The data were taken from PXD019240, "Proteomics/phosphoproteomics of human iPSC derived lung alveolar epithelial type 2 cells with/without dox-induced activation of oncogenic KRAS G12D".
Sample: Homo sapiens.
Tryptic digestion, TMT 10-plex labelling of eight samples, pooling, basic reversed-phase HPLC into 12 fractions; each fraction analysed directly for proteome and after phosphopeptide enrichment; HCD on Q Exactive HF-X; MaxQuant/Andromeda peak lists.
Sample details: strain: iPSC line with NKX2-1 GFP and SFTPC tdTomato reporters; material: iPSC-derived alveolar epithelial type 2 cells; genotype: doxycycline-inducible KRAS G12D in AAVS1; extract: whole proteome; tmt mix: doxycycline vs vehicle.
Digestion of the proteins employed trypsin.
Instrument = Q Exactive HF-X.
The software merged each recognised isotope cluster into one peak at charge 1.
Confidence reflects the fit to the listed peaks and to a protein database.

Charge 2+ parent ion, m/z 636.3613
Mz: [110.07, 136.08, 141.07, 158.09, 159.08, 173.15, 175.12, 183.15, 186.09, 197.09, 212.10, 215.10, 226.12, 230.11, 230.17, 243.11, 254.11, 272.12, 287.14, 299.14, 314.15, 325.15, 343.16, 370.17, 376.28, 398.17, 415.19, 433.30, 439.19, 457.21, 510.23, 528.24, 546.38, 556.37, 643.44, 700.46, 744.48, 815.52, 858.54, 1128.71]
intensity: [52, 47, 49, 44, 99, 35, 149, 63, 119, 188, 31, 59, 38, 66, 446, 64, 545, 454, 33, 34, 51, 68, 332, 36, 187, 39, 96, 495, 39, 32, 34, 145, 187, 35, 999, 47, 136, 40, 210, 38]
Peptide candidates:
* (ac)-ATGANATPLGK(tmt): confident, 99%
Mods: acetylation on the N-terminus and a TMT 6/10/11-plex tag on K11 | Chemical formula: C52[13C]4H95N14[15N]O18 | Calculated mass: 1270.7084 Da | Mass error: -0.3 ppm | Matched intensity: 84% | Cleavages seen: 9 of 10 | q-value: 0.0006 | Organism: Homo sapiens | Stretches of unproven order: A1-T2
Marked peaks: internal TG-H2O 141.07; internal AN-CO 158.09; internal TG 159.08; internal AN 186.09; b2-H2O 197.09; internal TGA-H2O 212.10; b2 215.10; internal TGA 230.11; cleaved tag 230.17; internal GAN 243.11; b3-H2O 254.11; b3 272.12; internal NAT 287.14; internal GANA 314.15; b4-H2O 325.15; b4 343.16; y1 376.28; y2 433.30; b5-H2O 439.19; b5 457.21; b6-H2O 510.23; b6 528.24; y3 546.38; y4 643.44; y5 744.48; y6 815.52